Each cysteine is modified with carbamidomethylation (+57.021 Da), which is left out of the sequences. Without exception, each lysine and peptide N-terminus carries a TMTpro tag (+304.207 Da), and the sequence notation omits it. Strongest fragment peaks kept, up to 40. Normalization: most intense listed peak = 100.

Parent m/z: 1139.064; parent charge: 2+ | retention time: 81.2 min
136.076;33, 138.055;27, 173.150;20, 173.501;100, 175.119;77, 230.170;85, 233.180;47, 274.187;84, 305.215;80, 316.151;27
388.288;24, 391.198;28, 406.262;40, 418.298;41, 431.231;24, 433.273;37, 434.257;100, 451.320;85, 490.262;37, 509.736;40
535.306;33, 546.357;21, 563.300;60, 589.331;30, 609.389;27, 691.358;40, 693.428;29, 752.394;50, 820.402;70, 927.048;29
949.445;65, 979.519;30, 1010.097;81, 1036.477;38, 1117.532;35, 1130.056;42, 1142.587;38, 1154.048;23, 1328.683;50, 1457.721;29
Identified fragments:
175.119  y1
274.187  y2
490.262  y4
589.331  y5
752.394  y6
979.519  y8
1142.587  y9
1328.683  y11
1457.721  y12
434.257  b1
563.300  b2
691.358  b3
820.402  b4
949.445  b5
1036.477  b6
1117.532  b7-H2O
406.262  a1
535.306  a2
1130.056  prec-H2O 2+
316.151  ESV internal
391.198  YNL internal
136.076  immonium Y
305.215  whole tag
Sequence: EEQEESVYNLYVSEVR
Reliability: 0.99
Close rivals: nothing close
PTMs: only the fixed ones | Chemical formula: C93[13C]7H154N22[15N]2O36 | Explained intensity: 60% | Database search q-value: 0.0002 | Measured neutral mass: 2276.113 Da | Residues the ladder does not order: N9-L10, S13-E14

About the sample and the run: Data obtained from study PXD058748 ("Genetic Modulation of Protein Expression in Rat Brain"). The sample analysed here came from Rattus norvegicus. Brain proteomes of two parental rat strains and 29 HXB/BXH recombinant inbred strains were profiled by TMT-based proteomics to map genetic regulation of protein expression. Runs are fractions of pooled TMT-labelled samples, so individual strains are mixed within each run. Experimental condition: material: whole brain. The protease used was trypsin. Which instrument and fragmentation? Orbitrap Fusion and HCD.